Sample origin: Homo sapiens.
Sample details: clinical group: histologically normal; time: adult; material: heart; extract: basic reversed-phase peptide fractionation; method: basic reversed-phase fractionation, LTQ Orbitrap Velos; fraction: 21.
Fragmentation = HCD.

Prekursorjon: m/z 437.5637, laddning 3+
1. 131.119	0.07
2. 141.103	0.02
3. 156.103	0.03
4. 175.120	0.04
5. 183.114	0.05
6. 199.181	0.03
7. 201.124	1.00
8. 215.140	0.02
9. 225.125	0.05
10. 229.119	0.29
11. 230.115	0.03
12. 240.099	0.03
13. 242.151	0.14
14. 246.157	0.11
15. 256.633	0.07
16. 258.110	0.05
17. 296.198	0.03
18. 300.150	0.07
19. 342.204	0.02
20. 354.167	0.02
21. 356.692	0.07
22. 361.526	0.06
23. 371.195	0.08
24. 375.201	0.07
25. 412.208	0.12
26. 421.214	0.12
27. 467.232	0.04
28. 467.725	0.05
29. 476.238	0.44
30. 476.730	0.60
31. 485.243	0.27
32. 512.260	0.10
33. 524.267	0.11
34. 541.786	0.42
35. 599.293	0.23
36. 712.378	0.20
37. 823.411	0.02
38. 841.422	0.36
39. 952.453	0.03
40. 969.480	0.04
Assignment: DLIQELSHEAR
Assignment confidence: near certain, 99%
Mods: none; Error: +5.1 ppm; Explained intensity: 89%; Organism: Homo sapiens; Precursor neutral mass: 1309.669 Da
Peak labels: 201.124 -> a2; 476.730 -> y8-NH3^2+; 476.238 -> y8-H2O^2+; 541.786 -> y9^2+; 841.422 -> y7; 229.119 -> b2; 485.243 -> y8^2+; 599.293 -> y5; 242.151 -> internal IQ; 421.214 -> y7^2+; 412.208 -> y7-H2O^2+; 524.267 -> b9-H2O^2+; 246.157 -> y2; 512.260 -> y4; 371.195 -> internal IQE; 375.201 -> y3; 300.150 -> y5^2+; 256.633 -> y4^2+; 356.692 -> y6^2+; 361.526 -> y9^3+; 258.110 -> internal QE; 969.480 -> y8; 175.120 -> y1; 952.453 -> y8-NH3; 230.115 -> internal QE-CO; 240.099 -> internal QE-H2O; 823.411 -> y7-H2O; 342.204 -> b3